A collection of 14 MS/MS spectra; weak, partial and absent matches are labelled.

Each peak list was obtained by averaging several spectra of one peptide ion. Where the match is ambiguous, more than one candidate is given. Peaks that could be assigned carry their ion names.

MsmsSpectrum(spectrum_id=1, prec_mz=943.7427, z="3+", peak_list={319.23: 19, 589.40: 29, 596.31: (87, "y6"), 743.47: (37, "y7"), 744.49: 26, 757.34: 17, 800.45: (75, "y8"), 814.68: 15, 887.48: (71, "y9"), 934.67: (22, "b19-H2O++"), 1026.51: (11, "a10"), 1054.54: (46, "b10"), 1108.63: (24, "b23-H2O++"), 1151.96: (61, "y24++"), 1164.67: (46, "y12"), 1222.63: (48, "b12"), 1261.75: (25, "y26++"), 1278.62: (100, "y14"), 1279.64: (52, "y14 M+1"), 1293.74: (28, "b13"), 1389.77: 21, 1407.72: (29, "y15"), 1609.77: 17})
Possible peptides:
  YGSGYGSRPEPAAEEGGGYGSGFGSGYGR 90%
Molecular formula: C122H169N35O44
Monoisotopic mass: 2828.2063 Da
Explained intensity: 84%

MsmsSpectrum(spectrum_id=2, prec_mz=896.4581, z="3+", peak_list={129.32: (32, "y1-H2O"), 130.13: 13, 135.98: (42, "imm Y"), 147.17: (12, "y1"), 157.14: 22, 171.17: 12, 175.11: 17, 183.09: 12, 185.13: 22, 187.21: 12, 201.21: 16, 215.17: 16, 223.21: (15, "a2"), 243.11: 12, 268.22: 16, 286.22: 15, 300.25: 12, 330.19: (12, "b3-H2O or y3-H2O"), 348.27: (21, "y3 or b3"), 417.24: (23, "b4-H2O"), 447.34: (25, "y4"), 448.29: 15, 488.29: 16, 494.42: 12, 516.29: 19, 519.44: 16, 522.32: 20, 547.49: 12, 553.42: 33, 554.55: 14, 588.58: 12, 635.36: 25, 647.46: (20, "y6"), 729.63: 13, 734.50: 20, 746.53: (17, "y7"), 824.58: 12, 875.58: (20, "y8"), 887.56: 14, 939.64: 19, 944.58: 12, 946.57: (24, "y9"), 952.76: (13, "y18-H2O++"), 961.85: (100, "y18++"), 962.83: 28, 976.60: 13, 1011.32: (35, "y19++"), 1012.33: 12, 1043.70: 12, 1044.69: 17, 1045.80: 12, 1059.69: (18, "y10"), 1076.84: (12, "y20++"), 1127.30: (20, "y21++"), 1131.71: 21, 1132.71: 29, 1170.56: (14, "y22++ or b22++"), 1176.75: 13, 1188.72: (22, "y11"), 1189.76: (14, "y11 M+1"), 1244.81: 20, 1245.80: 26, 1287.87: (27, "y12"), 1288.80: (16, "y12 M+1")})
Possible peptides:
  YSPSTMVPTGEHIVELAEVTVVNSK 99%
Molecular formula: C118H191N29O40S
Monoisotopic mass: 2686.3524 Da
Explained intensity: 45%

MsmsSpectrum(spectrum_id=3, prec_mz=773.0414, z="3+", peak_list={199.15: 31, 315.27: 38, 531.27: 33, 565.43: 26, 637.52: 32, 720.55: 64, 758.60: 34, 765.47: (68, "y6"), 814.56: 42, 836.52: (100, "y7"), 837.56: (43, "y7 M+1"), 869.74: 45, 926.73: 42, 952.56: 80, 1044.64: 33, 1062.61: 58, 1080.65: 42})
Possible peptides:
  YSSSLAASAITWQDAENSFLR 60%

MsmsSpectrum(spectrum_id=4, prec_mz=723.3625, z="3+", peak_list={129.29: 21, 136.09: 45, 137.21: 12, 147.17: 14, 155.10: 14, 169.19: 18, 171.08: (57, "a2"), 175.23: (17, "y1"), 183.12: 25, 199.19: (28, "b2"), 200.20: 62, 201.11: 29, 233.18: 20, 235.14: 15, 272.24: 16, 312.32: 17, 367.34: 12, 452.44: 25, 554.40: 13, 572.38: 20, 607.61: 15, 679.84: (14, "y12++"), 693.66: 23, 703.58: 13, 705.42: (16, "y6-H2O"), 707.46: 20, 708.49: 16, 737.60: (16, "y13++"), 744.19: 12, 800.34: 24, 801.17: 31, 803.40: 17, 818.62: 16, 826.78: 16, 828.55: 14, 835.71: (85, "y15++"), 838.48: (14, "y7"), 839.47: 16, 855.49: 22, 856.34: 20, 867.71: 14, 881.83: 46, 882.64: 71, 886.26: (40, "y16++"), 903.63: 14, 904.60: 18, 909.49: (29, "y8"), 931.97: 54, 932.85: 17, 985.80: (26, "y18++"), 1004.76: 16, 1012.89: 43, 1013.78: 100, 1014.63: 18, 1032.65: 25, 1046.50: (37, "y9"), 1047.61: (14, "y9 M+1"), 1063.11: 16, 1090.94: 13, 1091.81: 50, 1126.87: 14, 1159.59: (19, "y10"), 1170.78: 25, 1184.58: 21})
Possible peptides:
  VVAQTPVDAQLHADFEGSQR 99%
Molecular formula: C93H146N28O32
Monoisotopic mass: 2167.0658 Da
Explained intensity: 25%

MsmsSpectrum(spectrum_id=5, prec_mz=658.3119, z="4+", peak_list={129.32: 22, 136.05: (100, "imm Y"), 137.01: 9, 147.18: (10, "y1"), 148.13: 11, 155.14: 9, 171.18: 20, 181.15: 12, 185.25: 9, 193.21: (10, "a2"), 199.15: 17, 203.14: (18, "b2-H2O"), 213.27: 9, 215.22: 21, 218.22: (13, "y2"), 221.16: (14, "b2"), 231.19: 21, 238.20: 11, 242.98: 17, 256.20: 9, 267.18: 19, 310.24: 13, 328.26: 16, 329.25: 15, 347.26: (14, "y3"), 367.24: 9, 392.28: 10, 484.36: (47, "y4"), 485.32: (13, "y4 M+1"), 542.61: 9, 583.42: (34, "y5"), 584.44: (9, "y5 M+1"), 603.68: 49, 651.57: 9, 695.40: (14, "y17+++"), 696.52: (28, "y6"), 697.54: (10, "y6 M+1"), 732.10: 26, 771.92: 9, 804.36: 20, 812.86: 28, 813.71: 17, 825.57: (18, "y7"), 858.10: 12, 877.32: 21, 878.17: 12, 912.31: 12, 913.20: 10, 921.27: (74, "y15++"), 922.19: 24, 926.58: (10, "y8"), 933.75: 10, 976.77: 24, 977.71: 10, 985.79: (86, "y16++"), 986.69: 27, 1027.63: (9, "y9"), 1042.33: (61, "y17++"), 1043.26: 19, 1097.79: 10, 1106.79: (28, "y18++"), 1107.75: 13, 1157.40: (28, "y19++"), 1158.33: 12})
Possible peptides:
  YGPTEIESEYRYDTTELVHEAK 99%
Molecular formula: C116H172N28O42
Monoisotopic mass: 2629.2184 Da
Explained intensity: 50%

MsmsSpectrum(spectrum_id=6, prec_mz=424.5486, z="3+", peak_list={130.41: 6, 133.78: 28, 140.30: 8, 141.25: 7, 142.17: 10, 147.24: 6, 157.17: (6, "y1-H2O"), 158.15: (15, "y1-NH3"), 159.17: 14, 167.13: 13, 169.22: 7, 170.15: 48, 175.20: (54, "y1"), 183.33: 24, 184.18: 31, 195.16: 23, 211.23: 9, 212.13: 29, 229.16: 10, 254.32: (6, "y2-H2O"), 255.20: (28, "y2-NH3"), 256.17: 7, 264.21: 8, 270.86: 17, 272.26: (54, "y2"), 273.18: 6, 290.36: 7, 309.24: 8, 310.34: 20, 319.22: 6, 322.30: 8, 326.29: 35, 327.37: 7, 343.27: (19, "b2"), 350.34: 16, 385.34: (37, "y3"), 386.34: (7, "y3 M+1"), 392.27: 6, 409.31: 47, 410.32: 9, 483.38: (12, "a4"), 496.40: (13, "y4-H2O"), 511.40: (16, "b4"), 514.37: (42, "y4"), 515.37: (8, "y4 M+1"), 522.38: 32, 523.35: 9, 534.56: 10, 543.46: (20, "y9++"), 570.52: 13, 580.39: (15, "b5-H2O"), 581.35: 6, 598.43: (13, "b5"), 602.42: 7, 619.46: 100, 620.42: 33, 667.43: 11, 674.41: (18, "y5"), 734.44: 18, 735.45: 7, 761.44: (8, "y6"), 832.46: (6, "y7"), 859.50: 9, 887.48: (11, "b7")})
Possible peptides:
  WRPASC[Carbamidomethyl]ELPR 99%
Molecular formula: C55H86N18O15S
Monoisotopic mass: 1270.6241 Da
Explained intensity: 36%

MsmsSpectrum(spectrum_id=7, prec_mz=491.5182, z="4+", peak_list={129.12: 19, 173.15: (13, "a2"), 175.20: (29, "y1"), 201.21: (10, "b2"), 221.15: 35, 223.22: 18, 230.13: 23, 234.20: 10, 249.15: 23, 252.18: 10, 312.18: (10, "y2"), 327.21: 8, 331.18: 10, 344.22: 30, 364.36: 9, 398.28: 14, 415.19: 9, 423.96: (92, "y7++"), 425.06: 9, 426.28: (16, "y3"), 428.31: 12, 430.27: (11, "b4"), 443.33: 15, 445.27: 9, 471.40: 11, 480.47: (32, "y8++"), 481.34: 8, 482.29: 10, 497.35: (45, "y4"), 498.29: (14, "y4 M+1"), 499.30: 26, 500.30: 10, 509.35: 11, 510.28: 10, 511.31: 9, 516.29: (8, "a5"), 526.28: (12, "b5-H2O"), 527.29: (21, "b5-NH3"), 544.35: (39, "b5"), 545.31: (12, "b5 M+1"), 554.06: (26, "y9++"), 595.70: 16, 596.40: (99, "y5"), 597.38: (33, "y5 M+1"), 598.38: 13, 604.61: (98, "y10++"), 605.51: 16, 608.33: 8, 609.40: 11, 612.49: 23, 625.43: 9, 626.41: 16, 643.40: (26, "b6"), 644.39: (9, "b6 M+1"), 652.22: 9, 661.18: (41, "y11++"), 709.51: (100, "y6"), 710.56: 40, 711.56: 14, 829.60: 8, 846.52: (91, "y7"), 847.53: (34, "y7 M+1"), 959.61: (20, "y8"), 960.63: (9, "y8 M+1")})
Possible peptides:
  VTNDNVITFIHLVANHR 99%
Molecular formula: C87H139N27O25
Monoisotopic mass: 1962.0435 Da
Explained intensity: 64%

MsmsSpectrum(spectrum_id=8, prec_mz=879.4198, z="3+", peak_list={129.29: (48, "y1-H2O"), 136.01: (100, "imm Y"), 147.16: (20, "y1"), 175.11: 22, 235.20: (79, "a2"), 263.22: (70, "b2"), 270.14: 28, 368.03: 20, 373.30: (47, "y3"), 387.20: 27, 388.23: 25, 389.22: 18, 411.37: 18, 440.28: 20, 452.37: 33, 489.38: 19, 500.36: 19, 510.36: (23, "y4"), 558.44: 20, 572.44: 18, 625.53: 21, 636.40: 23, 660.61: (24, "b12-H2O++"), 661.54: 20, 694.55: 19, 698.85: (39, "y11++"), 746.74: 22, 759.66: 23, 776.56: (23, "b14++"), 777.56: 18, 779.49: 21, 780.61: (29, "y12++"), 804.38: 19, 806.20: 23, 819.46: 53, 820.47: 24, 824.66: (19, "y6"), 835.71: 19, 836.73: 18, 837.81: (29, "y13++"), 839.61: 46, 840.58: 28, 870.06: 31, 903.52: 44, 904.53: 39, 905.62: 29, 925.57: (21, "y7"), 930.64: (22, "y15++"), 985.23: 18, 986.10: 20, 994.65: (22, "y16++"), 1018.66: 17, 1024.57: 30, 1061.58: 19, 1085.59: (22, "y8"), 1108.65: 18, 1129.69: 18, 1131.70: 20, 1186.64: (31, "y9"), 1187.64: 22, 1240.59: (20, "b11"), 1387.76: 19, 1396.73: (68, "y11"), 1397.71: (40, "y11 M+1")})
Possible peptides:
  VYVSTVQANN[Deamidated]YPITC[Carbamidomethyl]TQWHPEK 70%
  VYVSTVQAN[Deamidated]NYPITC[Carbamidomethyl]TQWHPEK 25%
The doubt is over which residue is modified.

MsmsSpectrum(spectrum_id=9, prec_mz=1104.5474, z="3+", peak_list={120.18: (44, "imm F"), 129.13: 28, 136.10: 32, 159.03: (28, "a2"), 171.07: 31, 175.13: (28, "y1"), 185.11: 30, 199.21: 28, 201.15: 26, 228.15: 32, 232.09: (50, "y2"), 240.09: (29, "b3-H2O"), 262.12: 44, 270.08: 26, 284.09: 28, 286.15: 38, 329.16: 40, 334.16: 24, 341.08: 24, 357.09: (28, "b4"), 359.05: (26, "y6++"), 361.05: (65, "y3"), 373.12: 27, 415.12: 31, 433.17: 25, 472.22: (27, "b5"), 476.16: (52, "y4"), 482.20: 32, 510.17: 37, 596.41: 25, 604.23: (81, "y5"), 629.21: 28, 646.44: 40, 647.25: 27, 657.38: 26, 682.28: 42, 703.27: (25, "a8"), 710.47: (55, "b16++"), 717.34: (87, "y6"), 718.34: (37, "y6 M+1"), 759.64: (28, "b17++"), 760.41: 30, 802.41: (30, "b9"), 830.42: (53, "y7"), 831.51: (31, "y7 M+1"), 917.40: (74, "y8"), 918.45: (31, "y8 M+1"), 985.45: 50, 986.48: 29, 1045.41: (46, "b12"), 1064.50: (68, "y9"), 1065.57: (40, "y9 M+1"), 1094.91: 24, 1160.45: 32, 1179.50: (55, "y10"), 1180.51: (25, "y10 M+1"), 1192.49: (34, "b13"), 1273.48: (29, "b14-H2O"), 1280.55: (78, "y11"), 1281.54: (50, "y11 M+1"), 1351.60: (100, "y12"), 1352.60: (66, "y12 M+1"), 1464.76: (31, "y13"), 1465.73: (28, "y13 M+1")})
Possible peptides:
  VSAVDTTGAGDAFVAGVLSQ[Deamidated]LATDFSLLQDEGR 98%
Molecular formula: C143H227N37O53
Monoisotopic mass: 3310.6205 Da
Explained intensity: 62%

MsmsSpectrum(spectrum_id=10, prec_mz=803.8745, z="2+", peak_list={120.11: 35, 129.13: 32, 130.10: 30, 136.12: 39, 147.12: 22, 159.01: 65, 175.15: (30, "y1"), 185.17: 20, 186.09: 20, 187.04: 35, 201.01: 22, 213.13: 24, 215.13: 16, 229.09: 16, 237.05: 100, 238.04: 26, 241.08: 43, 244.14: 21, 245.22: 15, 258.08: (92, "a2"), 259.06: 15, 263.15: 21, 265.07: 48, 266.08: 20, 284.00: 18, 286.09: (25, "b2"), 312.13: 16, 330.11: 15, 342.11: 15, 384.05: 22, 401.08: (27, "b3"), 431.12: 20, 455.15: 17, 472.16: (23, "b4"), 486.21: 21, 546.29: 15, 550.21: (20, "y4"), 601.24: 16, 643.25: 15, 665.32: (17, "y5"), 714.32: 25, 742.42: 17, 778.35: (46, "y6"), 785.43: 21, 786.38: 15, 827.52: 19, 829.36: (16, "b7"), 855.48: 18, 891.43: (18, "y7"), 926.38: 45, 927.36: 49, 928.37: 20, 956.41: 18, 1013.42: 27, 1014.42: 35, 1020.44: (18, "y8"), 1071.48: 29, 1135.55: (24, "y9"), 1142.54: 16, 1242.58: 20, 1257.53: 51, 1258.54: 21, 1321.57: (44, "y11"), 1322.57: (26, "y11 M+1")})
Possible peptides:
  WVDADEILDEM[Oxidation]VR 99%
Molecular formula: C69H107N17O25S
Monoisotopic mass: 1605.7345 Da
Explained intensity: 24%

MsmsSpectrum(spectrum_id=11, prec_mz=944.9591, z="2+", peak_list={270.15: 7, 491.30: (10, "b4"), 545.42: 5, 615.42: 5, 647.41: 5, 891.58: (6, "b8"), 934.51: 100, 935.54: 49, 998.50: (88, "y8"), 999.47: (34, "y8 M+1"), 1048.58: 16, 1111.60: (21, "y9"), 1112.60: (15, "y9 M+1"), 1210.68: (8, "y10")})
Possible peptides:
  YVLDTSVLPHEPESM[Oxidation]R 90%
Molecular formula: C82H129N21O28S
Monoisotopic mass: 1887.9037 Da
Explained intensity: 49%

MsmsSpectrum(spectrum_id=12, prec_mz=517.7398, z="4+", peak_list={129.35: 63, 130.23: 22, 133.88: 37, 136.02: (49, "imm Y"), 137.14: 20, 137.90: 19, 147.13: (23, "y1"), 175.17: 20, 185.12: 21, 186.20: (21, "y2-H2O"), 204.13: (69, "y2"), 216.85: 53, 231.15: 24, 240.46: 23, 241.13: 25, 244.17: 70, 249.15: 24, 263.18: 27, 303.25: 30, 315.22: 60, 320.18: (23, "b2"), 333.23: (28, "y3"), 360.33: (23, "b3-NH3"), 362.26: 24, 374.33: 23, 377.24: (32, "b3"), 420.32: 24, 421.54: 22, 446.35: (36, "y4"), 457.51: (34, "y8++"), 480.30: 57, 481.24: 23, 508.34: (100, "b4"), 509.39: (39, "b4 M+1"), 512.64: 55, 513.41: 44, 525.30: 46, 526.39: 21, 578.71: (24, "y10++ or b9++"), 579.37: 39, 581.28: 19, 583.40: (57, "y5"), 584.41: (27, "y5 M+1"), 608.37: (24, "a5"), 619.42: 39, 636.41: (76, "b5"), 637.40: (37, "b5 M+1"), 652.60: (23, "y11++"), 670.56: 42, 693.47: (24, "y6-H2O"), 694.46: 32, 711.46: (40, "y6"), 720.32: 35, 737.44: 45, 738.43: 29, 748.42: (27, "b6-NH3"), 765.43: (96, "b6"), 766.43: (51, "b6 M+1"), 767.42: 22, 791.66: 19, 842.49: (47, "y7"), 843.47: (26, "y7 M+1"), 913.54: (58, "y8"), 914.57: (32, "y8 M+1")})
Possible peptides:
  YRGMQEFDQAMQHLEGK 99%
Molecular formula: C88H134N26O28S2
Monoisotopic mass: 2066.9302 Da
Explained intensity: 49%

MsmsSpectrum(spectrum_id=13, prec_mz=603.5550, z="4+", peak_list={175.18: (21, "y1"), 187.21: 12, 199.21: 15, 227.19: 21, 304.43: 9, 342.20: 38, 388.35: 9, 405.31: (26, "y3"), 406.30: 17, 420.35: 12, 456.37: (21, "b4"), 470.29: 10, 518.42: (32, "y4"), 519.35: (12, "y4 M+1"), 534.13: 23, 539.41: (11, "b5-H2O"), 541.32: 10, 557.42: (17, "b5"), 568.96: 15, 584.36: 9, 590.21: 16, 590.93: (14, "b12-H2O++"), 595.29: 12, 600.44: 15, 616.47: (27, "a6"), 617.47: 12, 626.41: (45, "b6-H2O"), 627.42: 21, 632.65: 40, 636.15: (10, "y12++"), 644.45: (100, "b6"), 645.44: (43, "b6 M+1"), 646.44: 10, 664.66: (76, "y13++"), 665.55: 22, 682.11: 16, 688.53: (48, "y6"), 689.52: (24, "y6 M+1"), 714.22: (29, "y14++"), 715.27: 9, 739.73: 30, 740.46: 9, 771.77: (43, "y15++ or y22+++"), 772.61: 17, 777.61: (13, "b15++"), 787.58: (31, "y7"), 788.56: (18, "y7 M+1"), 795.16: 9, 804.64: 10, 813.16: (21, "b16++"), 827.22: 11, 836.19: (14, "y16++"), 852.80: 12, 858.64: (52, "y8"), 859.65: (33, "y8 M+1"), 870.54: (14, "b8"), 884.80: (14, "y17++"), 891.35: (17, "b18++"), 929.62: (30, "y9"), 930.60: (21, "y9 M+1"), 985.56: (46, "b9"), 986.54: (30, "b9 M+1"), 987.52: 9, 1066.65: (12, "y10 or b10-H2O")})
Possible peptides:
  VRAETSPEDVGGM[Oxidation]HAAVGILTER 99%
Molecular formula: C100H167N31O36S
Monoisotopic mass: 2410.1911 Da
Explained intensity: 67%

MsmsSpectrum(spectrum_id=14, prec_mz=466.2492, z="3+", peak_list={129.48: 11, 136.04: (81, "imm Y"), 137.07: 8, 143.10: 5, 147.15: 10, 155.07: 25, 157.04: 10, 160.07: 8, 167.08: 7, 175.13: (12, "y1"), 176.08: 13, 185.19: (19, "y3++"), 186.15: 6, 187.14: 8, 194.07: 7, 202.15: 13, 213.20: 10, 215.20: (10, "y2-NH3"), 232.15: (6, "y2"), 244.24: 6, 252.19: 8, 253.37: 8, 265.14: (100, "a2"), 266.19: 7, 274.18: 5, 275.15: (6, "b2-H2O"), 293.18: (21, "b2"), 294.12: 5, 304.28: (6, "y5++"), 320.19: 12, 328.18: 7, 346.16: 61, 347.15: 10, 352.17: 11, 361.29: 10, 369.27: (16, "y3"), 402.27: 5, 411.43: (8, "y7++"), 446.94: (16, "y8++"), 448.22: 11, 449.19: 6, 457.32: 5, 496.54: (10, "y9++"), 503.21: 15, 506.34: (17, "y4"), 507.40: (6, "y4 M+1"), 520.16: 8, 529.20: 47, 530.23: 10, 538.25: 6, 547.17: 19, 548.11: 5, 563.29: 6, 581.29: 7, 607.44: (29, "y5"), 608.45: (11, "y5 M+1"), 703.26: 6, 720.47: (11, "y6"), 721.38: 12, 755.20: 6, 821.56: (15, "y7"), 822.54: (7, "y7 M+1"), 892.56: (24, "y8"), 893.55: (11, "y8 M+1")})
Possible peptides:
  YELVATITHHGR 99%
Molecular formula: C62H97N19O18
Monoisotopic mass: 1395.7259 Da
Explained intensity: 49%

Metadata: The sample originates from Zea mays. Fragmentation technique: HCD. MS2 resolution: low (0.5 m/z tolerance).